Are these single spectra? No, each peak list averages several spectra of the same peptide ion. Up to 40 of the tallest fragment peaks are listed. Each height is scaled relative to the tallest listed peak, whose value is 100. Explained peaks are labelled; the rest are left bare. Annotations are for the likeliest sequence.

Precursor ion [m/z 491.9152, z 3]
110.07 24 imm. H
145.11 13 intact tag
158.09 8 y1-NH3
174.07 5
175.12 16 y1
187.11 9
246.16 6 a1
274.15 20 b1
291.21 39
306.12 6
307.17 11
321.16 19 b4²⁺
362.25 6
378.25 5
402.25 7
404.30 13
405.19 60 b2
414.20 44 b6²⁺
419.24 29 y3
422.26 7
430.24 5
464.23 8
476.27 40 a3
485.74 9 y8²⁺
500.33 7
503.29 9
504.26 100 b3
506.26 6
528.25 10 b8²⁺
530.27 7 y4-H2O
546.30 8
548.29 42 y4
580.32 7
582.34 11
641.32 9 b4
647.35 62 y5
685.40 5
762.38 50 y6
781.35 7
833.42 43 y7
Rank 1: [+144.1021]-EMVHADVELMR, 99%
Modifications: an iTRAQ 4-plex tag on the N-terminus
Formula: C59[13C]3H104N17[15N]O19S2
Calculated mass: 1472.7238 Da
Matched intensity: 77%
Cleavages seen: 9 of 10

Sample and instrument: Sample: Plasmodium falciparum. Fragment ions were generated by HCD.